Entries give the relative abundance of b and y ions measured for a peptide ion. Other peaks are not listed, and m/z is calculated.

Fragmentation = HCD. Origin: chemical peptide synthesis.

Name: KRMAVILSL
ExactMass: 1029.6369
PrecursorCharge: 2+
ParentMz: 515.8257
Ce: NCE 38
mz: [699.433,219.134,586.349,132.102,812.518,487.281,350.220,899.549,293.678,285.203,416.244,332.218,450.278,406.762]
intensity: [100,67,60,36,30,11,6,6,5,3,3,2,2,1]
ion: ["b6","y2","b5","y1","b7","b4","b6^2+","b8","b5^2+","b2","b3","y3","b8^2+","b7^2+"]

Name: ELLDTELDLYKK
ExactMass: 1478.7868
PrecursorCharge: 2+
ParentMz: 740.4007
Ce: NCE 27
mz: [243.134,619.337,1124.583,1237.667,1009.556,779.466,908.509,551.355,666.382,275.208,505.282,562.795,438.271,147.113,675.879,356.218,471.245,572.293,701.335,929.446,814.419,1042.530,1205.594]
intensity: [100,80,76,52,46,31,28,24,23,22,21,21,20,18,17,11,11,8,5,5,2,2,1]
ion: ["b2","y10^2+","y9","y10","y8","y6","y7","y4","y5","y2","y8^2+","y9^2+","y3","y1","y11^2+","b3","b4","b5","b6","b8","b7","b9","b10"]

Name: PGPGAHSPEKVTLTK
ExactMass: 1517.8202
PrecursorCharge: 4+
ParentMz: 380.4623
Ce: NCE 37
mz: [248.160,155.081,147.113,462.292,380.193,361.245,259.130,561.361,309.156,517.252,604.284,689.456,302.646,915.551,458.279,818.498,830.379,1002.583,415.693,634.354,252.134]
intensity: [100,58,51,48,47,26,22,16,14,11,11,10,8,8,6,6,4,4,3,3,1]
ion: ["y2","b2","y1","y4","b5","y3","b6^2+","y5","b4","b6","b7","y6","b7^2+","y8","y8^2+","y7","b9","y9","b9^2+","y12^2+","b3"]

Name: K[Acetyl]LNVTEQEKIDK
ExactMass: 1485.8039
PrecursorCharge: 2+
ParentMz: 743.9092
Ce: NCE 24
mz: [1203.622,990.510,284.197,398.240,497.308,602.314,262.140,1089.579,1225.679,889.463,1340.706,375.224,670.856,503.319,984.500,658.856,147.113,760.420,632.361,1316.706,598.356,727.398]
intensity: [100,80,47,39,36,36,30,26,26,24,18,17,17,14,13,12,11,11,9,9,7,7]
ion: ["y10","y8","b2","b3","b4","y10^2+","y2","y9","b10","y7","b11","y3","b11^2+","y4","b8","y11^2+","y1","y6","y5","y11","b5","b6"]

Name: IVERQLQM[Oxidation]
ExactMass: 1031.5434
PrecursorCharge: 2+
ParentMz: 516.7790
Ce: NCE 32
mz: [820.398,166.053,867.505,739.446,919.467,213.160,626.362,691.356,498.303,294.112,313.685,342.202,370.227,407.196,535.254]
intensity: [100,99,65,46,42,34,33,17,16,12,4,2,2,2,1]
ion: ["y6","y1","b7","b6","y7","b2","b5","y5","b4","y2","b5^2+","b3","b6^2+","y3","y4"]

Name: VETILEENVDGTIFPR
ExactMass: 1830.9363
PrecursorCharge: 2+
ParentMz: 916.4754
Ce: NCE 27
mz: [1276.617,1389.701,1147.574,805.420,1018.532,330.166,272.172,690.393,419.240,904.489,229.118,443.250,532.324,1502.785,1603.833,556.334,1027.531,633.372,685.377,1142.558,175.119]
intensity: [100,84,65,50,44,37,36,36,33,20,19,15,8,8,8,7,6,5,5,5,2]
ion: ["y11","y12","y10","y7","y9","b3","y2","y6","y3","y8","b2","b4","y4","y13","y14","b5","b9","y5","b6","b10","y1"]

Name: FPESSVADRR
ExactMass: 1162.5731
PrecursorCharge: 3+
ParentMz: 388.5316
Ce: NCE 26
mz: [508.760,460.233,395.712,331.220,166.114,175.119,245.128,352.196,517.284]
intensity: [100,61,35,14,10,5,3,2,2]
ion: ["y9^2+","y8^2+","y7^2+","y2","y2^2+","y1","b2","y6^2+","y4"]

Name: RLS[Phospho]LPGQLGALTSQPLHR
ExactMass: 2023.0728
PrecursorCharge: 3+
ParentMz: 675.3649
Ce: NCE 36
mz: [838.453,522.315,737.405,832.408,1079.596,175.119,951.537,1073.550,473.250,550.275,704.349,1002.513,416.707,650.373,1192.680,270.192,501.760,1022.574,1186.634]
intensity: [100,74,71,65,55,46,38,28,19,17,16,16,14,13,13,12,12,12,12]
ion: ["y7","y4","y6","b7","y10","y1","y8","b10","b8^2+","b4","b6","b9","b7^2+","y5","y11","b2","b9^2+","y9","b11"]

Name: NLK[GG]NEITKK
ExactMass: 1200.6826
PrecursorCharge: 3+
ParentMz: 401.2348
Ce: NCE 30
mz: [376.255,487.785,544.327,147.113,732.425,489.340,275.208,228.134,618.382,366.716,470.272,357.182,245.173,974.563,713.358]
intensity: [100,88,75,58,45,39,30,23,20,18,14,13,9,9,8]
ion: ["y3","y7^2+","y8^2+","y1","y6","y4","y2","b2","y5","y6^2+","b3","b5^2+","y4^2+","y7","b5"]

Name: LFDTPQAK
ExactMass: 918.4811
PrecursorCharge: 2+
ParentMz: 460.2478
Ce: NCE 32
mz: [659.336,443.261,544.309,806.404,261.160,218.150,147.113,376.187,346.208,403.706,477.234]
intensity: [100,97,50,50,17,13,12,6,5,2,1]
ion: ["y6","y4","y5","y7","b2","y2","y1","b3","y3","y7^2+","b4"]

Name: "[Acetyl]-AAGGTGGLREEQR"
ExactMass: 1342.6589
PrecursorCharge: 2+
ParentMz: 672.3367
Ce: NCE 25
mz: [303.178,1041.496,175.119,432.220,1169.555,242.114,299.135,912.453,561.263,185.092,400.183,472.749,615.813,551.784,580.294,514.226,523.273,783.411,444.238,585.281,627.310]
intensity: [100,42,20,14,9,8,7,7,6,5,4,4,4,3,3,2,2,2,1,1,1]
ion: ["y2","b11","y1","y3","b12","b3","b4","b10","y4","b2","b5","y8^2+","y12^2+","y10^2+","y11^2+","b7","y9^2+","b9","y7^2+","b12^2+","b8"]

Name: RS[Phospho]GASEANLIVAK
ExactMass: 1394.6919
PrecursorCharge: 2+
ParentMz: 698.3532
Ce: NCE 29
mz: [483.706,966.404,218.150,317.218,1079.488,853.320,540.248,1178.557,147.113,427.164,1249.594,324.107,430.302,1072.600,589.782,452.165,739.277,944.541,728.466,668.240,370.142,539.197,657.429]
intensity: [100,92,89,83,70,63,51,44,37,30,30,27,20,17,15,11,9,9,8,7,5,5,4]
ion: ["b9^2+","b9","y2","y3","b10","b8","b10^2+","b11","y1","b8^2+","b12","b2","y4","y11","b11^2+","b4","b7","y9","y7","b6","b7^2+","b5","y6"]

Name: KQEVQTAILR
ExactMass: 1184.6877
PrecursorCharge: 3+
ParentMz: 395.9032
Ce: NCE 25
mz: [401.287,573.372,288.203,472.324,485.272,175.119,386.203,613.330,714.378,307.169,201.147,257.161,357.693,785.415,236.666,287.190,701.430]
intensity: [100,80,73,65,48,31,24,16,9,7,6,4,4,4,3,3,3]
ion: ["y3","y5","y2","y4","b4","y1","b3","b5","b6","b5^2+","y3^2+","b2","b6^2+","b7","y4^2+","y5^2+","y6"]